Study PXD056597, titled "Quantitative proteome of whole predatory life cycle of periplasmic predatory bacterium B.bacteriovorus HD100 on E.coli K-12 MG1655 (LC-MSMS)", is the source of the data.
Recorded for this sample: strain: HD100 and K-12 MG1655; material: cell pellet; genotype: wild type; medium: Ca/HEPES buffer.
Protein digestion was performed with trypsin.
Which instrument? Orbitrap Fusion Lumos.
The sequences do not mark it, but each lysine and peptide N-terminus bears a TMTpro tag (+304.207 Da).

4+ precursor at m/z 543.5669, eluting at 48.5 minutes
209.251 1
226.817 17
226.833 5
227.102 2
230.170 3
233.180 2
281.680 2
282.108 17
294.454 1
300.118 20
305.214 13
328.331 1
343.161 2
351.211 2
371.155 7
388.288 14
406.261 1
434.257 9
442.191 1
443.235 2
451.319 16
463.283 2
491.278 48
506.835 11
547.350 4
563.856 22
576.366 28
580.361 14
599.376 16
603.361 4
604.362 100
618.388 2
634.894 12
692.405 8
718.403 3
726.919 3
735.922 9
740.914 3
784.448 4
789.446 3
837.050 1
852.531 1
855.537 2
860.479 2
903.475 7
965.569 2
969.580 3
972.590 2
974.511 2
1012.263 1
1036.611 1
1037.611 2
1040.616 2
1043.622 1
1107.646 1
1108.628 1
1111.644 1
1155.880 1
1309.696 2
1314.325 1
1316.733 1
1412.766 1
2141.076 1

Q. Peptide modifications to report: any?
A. None.

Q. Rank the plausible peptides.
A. EGLPSDAANKEK
Conf.: 99%

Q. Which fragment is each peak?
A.
| m/z | ion |
|---|---|
| 451.32 | y1+ |
| 580.36 | y2+ |
| 506.84 | y3++ |
| 563.86 | y4++ |
| 599.38 | y5++ |
| 634.89 | y6++ |
| 692.41 | y7++ |
| 735.92 | y8++ |
| 784.45 | y9++ |
| 434.26 | b1+ |
| 491.28 | b2+ |
| 604.36 | b3+ |
| 903.48 | b6+ |
| 974.51 | b7+ |
| 281.68 | y2-H2O++ |
| 726.92 | y8-H2O++ |
| 406.26 | a1+ |
| 463.28 | a2+ |
| 576.37 | a3+ |
| 282.11 | int. PSD-H2O |
| 300.12 | int. PSD |
| 371.16 | int. PSDA |
| 442.19 | int. PSDAA |
| 547.35 | int. NK |
| 618.39 | int. ANK |
| 305.21 | intact tag |

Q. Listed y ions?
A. y1, y2, y3, y4, y5, y6, y7, y8 and y9.

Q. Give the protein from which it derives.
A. Chaperone protein HtpG (htpG, P61184), residues 378 to 389.

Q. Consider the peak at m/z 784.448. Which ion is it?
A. m/z: 784.448 | Ion: y9++ | Description: the last 9 residues (PSDAANKEK), charge 2+